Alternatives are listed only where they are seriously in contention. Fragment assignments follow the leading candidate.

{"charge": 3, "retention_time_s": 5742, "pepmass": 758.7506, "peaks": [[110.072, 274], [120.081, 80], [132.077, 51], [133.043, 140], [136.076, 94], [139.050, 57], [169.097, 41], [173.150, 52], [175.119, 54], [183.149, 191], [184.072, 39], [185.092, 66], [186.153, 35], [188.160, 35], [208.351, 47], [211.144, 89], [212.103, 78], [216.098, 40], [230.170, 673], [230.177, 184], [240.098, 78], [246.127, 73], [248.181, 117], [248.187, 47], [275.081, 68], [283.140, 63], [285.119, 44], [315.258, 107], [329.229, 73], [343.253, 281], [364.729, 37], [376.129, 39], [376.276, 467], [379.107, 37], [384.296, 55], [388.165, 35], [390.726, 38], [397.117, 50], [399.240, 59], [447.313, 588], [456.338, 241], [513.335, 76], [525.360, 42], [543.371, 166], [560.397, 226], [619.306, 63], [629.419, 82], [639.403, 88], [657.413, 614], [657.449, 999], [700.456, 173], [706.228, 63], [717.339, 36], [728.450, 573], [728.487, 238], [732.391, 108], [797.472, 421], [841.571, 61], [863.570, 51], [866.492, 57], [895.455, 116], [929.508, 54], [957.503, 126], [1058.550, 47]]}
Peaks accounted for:
- 376.28: y1
- 447.31: y2
- 560.40: y3
- 657.45: y4
- 329.23: y4(2+)
- 728.49: y5
- 841.57: y6
- 343.25: b1
- 456.34: b2
- 543.37: b3
- 657.41: b4
- 728.45: b5
- 797.47: b6
- 957.50: b7
- 1058.55: b8
- 525.36: b3-18
- 639.40: b4-18
- 315.26: a1
- 629.42: a4
- 700.46: a5
- 929.51: a7
- 169.10: int(AP)
- 183.15: int(PL-28)
- 211.14: int(PL)
- 216.10: int(TN)
- 275.08: int(NC[Carbamidomethyl])
- 376.13: int(TNC[Carbamidomethyl])
- 388.17: int(NC[Carbamidomethyl]L)
- 133.04: immonium C(cam)
- 230.17: cleaved tag
Candidate: [TMT6plex]-IISNAS[Dehydrated]C[Carbamidomethyl]TTNC[Carbamidomethyl]LAPLAK[TMT6plex] (confidence 90%)
Mods: a TMT 6/10/11-plex tag on the N-terminus, dehydration on S6, carbamidomethylation on C7, carbamidomethylation on C11 and a TMT 6/10/11-plex tag on K17
Theoretical neutral mass: 2273.2278 Da
Intensity explained: 74%
Protein: Glyceraldehyde-3-phosphate dehydrogenase (GAPDH, P04406)
Residues: 146-162
Protein's organism: Homo sapiens
Measured neutral mass: 2273.230 Da
Order not shown by the fragments: T9-C11

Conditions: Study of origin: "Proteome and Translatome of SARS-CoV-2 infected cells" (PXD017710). Taxon: Homo sapiens. The sample: run type: fraction series; material: cells; fraction: 8. Enzyme: trypsin. The fragmentation method was HCD, and the measurements were made on Q Exactive HF.